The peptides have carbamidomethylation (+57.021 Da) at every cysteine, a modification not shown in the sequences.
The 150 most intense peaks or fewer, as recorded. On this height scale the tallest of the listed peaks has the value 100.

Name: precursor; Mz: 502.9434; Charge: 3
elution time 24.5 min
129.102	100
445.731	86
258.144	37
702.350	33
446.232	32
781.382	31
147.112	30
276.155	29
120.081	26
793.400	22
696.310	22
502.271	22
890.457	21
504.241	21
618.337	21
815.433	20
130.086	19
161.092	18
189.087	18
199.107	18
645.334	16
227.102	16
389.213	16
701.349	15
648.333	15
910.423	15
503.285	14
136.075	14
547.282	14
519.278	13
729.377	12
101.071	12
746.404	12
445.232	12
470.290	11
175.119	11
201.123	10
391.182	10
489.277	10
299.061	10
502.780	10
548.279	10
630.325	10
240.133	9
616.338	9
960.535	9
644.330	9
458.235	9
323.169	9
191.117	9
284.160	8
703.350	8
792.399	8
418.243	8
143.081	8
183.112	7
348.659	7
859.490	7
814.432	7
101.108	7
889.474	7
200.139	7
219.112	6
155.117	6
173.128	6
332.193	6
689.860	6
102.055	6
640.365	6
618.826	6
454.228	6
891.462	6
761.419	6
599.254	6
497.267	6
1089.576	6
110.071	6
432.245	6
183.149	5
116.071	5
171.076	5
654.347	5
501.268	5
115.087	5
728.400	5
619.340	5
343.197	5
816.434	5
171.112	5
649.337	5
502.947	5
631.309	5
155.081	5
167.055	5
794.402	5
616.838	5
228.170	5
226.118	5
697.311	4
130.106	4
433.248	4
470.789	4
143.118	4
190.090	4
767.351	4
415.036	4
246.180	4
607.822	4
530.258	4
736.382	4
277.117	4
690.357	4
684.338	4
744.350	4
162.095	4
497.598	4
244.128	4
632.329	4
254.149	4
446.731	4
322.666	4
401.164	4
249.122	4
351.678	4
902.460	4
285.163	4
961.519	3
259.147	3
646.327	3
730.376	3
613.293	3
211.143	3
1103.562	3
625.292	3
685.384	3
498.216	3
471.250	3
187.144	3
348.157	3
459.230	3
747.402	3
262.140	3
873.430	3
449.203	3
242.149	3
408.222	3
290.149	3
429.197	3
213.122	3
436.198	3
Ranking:
1) KAAFETLQVKDEK (confidence 0.99)
Precursor mass error: -0.4 ppm
Explained intensity: 38%
Backbone bonds with an ion: 12 of 12
Organism: Homo sapiens
Precursor neutral mass: 1505.808 Da
Residues whose order the peaks leave open: none
Assignments: 129.102 (y1-H2O+); 258.144 (y2-H2O+); 147.112 (y1+); 276.155 (y2+); 120.081 (F immonium); 618.337 (y5+); 130.086 (y1-NH3+); 645.334 (y11-H2O++); 648.333 (b6+); 547.282 (b5+); 519.278 (y4+); 729.377 (y6-NH3+); 101.071 (Q immonium); 746.404 (y6+); 391.182 (y3+); 630.325 (b6-H2O+); 616.338 (b11++); 960.535 (y8+); 418.243 (b4+); 183.112 (b2-NH3+); 859.490 (y7+); 101.108 (a1+); 889.474 (b8+); 200.139 (b2+); 689.860 (y12++); 102.055 (E immonium); 618.826 (y10++); 761.419 (b7+); 497.267 (precursor-NH3+++); 1089.576 (y9+); 654.347 (y11++); 501.268 (y4-H2O+); 728.400 (y6-H2O+); 619.340 (y5+ 13C); 343.197 (internal TLQ); 649.337 (b6+ 13C); 631.309 (b6-NH3+); 616.838 (b11++ 13C); 130.106 (y1-H2O+ 13C); 607.822 (b11-NH3++); 530.258 (b5-NH3+); 690.357 (y12++ 13C); 497.598 (precursor-NH3+++ 13C); 254.149 (b3-NH3+); 259.147 (y2-H2O+ 13C); 730.376 (y6-NH3+ 13C); 348.157 (internal AFE); 747.402 (y6+ 13C); 449.203 (internal AFET); 290.149 (internal AAF)

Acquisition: The sample was obtained from Homo sapiens. Protein digestion was performed with trypsin. Peptide fragmentation: HCD.